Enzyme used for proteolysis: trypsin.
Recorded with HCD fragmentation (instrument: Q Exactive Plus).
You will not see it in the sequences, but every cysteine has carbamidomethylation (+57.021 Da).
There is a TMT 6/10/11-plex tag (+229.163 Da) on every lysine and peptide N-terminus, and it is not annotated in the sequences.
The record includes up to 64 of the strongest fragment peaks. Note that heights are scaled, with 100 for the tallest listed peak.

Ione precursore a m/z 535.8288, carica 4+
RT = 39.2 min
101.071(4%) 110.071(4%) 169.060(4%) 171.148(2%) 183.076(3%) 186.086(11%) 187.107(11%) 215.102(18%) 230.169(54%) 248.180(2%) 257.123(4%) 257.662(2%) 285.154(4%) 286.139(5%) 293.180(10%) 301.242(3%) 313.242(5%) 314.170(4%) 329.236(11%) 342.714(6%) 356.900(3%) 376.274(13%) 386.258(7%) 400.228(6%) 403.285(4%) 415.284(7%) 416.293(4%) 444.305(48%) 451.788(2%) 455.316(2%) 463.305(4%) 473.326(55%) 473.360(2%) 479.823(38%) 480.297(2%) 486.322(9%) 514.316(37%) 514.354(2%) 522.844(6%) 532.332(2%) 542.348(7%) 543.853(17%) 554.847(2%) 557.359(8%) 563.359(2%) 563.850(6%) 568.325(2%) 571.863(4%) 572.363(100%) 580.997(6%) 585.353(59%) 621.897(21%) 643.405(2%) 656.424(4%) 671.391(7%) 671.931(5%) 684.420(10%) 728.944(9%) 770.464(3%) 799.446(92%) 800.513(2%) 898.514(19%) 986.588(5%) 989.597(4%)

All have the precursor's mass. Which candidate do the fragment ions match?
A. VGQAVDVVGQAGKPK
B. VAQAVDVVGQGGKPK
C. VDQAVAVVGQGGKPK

It's A: VGQAVDVVGQAGKPK. b and y ions that find a matching peak: 15 for A, 4 for B and 4 for C.

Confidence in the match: 99%
Fragment assignments:
101.071	imm Q
186.086	internal-GQ
187.107	internal-VD-CO
215.102	internal-VD
230.169	cleaved tag
257.123	internal-GQA
285.154	internal-VGQ
286.139	internal-AVD
301.242	a1
314.170	internal-VDV
329.236	b1
376.274	y1
386.258	b2
415.284	internal-GK
444.305	y4++
455.316	y2-H2O
473.326	y2
479.823	y5++
486.322	a3
514.316	b3
543.853	y6++
557.359	a4
563.850	y7-NH3++
568.325	b4-NH3
572.363	y7++
585.353	b4
621.897	y8++
656.424	a5
684.420	b5
728.944	y10++
799.446	b6
898.514	b7